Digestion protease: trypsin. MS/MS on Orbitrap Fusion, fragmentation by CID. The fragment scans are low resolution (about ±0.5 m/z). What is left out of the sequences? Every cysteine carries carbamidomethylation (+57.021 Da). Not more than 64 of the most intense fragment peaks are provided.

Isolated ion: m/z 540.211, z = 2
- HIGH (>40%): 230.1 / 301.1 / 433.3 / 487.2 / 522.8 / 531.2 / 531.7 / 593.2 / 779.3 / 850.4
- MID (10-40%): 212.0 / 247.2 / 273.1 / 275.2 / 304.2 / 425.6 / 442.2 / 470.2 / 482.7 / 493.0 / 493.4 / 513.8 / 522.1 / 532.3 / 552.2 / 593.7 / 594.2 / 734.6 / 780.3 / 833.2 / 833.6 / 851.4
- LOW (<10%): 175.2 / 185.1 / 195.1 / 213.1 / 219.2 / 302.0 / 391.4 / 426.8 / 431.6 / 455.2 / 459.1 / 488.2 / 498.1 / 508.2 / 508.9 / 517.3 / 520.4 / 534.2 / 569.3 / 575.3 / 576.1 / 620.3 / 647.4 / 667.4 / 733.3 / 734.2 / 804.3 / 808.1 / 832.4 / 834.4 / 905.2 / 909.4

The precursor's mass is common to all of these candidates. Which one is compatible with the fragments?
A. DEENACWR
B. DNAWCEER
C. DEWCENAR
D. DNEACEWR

The peptide is DNAWCEER (B).

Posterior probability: 99%
Identified fragments: y4+ (593.2), y5+ (779.3), parent-H2O++ (531.7), y6+ (850.4), b2+ (230.1), b3+ (301.1), b4+ (487.2), y3+ (433.3), y5+ M+1 (780.3), y2+ (304.2), y6+ M+1 (851.4), y6++ (425.6), b4-NH3+ (470.2), b2-H2O+ (212.0), a3+ (273.1), y7++ (482.7), y1+ (175.2), b4+ M+1 (488.2), b7+ (905.2), y6-H2O+ (832.4), b5+ (647.4), y4-H2O+ (575.3)